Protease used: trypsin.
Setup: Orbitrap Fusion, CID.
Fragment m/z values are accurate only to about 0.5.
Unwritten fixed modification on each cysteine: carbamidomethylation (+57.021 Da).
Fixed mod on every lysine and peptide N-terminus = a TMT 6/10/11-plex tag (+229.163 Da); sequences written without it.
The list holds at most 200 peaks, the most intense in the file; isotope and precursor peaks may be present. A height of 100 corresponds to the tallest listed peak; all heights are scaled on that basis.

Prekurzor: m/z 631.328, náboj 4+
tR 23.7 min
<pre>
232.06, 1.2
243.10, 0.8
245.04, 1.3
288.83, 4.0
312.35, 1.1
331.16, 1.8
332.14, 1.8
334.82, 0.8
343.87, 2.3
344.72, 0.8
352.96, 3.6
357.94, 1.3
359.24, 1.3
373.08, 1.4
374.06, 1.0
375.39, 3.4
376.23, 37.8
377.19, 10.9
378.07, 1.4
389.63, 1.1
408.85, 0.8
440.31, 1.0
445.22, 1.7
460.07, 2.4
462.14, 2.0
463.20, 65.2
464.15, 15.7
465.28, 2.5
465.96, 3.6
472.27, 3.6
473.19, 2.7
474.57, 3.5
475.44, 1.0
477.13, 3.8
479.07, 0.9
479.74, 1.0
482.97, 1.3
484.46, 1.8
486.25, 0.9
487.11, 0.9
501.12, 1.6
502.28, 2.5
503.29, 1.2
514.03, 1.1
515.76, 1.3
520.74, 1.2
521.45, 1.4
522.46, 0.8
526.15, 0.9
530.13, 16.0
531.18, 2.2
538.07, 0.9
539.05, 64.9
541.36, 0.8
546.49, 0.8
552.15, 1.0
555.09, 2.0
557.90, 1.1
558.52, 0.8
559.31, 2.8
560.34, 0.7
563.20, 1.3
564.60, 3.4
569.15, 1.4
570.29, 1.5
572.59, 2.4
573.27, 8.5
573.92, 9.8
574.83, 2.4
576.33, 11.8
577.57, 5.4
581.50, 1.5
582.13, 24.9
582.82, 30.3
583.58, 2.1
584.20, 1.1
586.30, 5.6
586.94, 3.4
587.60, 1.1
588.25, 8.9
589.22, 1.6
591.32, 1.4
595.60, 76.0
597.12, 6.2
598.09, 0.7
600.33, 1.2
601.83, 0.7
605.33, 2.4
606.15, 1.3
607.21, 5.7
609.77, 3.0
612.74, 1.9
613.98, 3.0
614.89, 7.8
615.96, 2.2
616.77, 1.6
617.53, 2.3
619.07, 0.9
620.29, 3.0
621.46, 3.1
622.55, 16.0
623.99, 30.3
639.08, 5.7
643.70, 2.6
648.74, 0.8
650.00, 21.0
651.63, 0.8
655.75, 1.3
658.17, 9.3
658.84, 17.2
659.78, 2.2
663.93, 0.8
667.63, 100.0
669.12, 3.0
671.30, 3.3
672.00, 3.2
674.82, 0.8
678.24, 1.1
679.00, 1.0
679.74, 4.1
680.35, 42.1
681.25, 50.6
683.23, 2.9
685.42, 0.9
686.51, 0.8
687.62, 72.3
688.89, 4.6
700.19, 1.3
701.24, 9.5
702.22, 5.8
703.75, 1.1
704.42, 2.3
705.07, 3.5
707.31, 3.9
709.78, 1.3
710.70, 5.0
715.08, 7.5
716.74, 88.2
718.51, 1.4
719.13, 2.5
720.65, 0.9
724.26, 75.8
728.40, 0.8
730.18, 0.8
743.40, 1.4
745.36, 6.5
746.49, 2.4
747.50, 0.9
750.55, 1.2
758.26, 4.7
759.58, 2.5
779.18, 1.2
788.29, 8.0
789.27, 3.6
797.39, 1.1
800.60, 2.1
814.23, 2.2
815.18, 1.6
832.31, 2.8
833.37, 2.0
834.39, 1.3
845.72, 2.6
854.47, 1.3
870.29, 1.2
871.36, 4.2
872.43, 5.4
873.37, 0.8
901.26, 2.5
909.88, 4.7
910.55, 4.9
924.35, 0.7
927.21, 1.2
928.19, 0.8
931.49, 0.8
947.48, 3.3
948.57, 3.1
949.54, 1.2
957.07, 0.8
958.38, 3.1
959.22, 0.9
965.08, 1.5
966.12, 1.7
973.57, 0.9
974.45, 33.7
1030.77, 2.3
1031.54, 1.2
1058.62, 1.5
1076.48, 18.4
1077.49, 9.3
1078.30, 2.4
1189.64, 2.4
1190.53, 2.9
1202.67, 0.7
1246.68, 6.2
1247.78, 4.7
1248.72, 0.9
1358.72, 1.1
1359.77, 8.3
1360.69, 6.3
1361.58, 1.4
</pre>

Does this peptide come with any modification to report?
None to report.

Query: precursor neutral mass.
M = (m/z − 1.00728) × 4 = 2521.283 Da.

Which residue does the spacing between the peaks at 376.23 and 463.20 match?
They sit 86.97 apart, and that matches serine (S) (residue mass 87.03).

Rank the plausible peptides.
1) ELSGESDELGISQDEQLSK: 0.99

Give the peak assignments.
667.63 y10++
595.60 b9++
724.26 b12++ or y11++
463.20 y2
539.05 y7++ or b8++
680.35 b11++
376.23 y1
974.45 b16++
623.99 b10++
582.13 y8++
1076.48 y7 or b8
658.84 y10-NH3++ or y10-H2O++
464.15 y2 13C
576.33 y3
377.19 y1 13C
588.25 a4
1359.77 b11
745.36 b5
1360.69 b11 13C
1246.68 b10
1247.78 b10 13C
909.88 b15++
472.27 b2
947.48 b7
832.31 b6
1189.64 b9
746.49 b5 13C
704.42 y4

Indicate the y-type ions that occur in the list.
y1, y2, y3, y4, y8 and y10.

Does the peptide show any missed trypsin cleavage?
Zero.

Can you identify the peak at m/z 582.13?
At m/z 582.13: y8++, corresponding to the last 8 residues (SQDEQLSK), charge 2+.

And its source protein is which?
SH3 domain-containing kinase-binding protein 1 (SH3KBP1, Q96B97), residues 154 to 172.